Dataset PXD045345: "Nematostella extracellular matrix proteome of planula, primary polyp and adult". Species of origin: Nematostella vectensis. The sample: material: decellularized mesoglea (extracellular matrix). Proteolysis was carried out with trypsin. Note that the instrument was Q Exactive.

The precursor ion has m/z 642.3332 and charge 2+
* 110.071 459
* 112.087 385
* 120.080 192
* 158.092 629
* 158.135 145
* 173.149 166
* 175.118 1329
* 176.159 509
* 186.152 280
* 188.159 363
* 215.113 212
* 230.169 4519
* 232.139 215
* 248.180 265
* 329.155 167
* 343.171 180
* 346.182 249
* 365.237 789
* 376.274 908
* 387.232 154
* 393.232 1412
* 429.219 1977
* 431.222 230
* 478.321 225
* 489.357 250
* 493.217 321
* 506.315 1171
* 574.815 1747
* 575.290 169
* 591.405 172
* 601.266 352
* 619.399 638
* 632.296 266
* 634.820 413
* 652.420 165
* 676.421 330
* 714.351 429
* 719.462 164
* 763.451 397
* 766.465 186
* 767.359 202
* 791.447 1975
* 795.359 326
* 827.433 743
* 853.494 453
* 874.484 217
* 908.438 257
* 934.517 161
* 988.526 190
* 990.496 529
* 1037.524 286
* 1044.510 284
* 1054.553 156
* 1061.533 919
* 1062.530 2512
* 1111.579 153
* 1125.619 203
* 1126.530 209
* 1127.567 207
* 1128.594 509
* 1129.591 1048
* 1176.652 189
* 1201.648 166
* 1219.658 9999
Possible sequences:
1. [TMT6plex]-YLLGDM[Oxidation]NGR [confident, 99%]
Mods: a TMT 6/10/11-plex tag on the N-terminus and oxidation on M6
Theoretical neutral mass: 1282.6543 Da
Precursor mass error: -1.9 ppm
Cleavages seen: 8 of 8
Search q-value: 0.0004
From protein: DNA damage-binding protein 1 (NEMVEDRAFT_v1g241997, A7S0J1)
Protein positions: 270-278
Fragment ions: 112.087 immonium R-NH3; 158.092 y1-NH3; 175.118 y1; 215.113 y2-NH3; 230.169 tag ion; 232.139 y2; 329.155 y3-NH3; 346.182 y3; 365.237 a1; 393.232 b1; 429.219 y4-CH4SO; 478.321 a2; 493.217 y4; 506.315 b2; 591.405 a3; 601.266 y6-CH4SO; 619.399 b3; 676.421 b4; 714.351 y7-CH4SO; 763.451 a5; 791.447 b5; 827.433 y8-CH4SO; 874.484 b6-CH4SO; 988.526 b7-CH4SO